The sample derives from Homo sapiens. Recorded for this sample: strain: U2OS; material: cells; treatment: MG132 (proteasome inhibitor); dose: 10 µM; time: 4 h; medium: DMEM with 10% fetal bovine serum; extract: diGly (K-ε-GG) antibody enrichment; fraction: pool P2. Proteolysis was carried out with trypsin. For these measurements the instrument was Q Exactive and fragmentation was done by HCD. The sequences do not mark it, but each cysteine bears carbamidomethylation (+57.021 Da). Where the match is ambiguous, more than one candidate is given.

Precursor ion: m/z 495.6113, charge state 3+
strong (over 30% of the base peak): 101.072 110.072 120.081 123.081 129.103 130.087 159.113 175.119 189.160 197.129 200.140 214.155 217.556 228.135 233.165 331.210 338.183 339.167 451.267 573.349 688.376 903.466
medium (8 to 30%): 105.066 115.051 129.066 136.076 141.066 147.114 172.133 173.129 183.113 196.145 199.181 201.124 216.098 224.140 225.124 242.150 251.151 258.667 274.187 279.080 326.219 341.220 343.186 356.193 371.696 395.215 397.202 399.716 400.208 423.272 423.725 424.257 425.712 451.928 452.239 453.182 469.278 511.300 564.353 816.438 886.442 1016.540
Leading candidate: QLNLLSQDK[GG]GVR - 0.99
Mods: a diglycine remnant of ubiquitin on K9 | Intensity explained: 53% | Cleavages seen: 10 of 11 | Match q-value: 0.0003 | From protein: Eukaryotic translation initiation factor 2-alpha kinase 1 (EIF2AK1, Q9BQI3) | Position in protein: 610-621 | Species: Homo sapiens | Precursor neutral mass: 1483.812 Da
Assignments: a1 = 101.072; int(LS-CO) = 173.129; y1 = 175.119; int(LS-H2O) = 183.113; int(LN-CO) = 200.140; int(LS) = 201.124; a2 = 214.155; int(SQ) = 216.098; b2-H2O = 224.140; b2-NH3 = 225.124; int(LN) = 228.135; b2 = 242.150; y2 = 274.187; y3 = 331.210; b3-H2O = 338.183; b3-NH3 = 339.167; int(LNL) = 341.220; b3 = 356.193; y6-H2O++ = 399.716; y6-NH3++ = 400.208; b4-H2O = 451.267; y7++ = 452.239; b4 = 469.278; b5-H2O = 564.353; y4 = 573.349; y5 = 688.376; y6 = 816.438; y7-NH3 = 886.442; y7 = 903.466; y8 = 1016.540